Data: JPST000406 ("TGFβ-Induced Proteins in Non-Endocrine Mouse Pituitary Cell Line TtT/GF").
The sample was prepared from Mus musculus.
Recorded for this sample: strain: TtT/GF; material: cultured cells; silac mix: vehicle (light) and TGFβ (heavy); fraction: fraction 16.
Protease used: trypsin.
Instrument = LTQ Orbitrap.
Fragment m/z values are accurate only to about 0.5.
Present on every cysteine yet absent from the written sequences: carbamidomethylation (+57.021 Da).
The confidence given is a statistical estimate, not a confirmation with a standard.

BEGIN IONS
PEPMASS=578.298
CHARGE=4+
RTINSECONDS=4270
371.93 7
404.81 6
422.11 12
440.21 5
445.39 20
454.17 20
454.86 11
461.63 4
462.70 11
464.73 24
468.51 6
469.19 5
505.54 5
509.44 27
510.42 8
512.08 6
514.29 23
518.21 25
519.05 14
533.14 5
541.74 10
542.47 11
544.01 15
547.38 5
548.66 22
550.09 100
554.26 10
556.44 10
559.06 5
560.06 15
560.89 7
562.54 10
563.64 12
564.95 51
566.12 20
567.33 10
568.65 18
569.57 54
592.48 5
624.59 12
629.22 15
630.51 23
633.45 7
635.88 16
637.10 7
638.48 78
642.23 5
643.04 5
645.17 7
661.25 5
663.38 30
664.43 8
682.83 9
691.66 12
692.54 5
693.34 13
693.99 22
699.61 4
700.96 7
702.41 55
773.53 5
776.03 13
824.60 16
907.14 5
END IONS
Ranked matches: {"GQHVPGSPFQFTVGPLGEGGAHK[Label:13C(6)]": "very likely"}
Mods: a heavy SILAC label on K23
Elemental formula: C98[13C]6H154N30O30
Order not shown by the fragments: G1-V4, P5-S7, V13-L16, G17-K23
Annotation: {"y7": 661.25, "y11^2": 514.29, "y12^2": 564.95, "y13^2": 638.48, "y14^2": 702.41, "y15^2": 776.03, "y16^2": 824.60, "y16^3": 550.09, "b4": 422.11, "b7": 663.38, "b7 M+1": 664.43}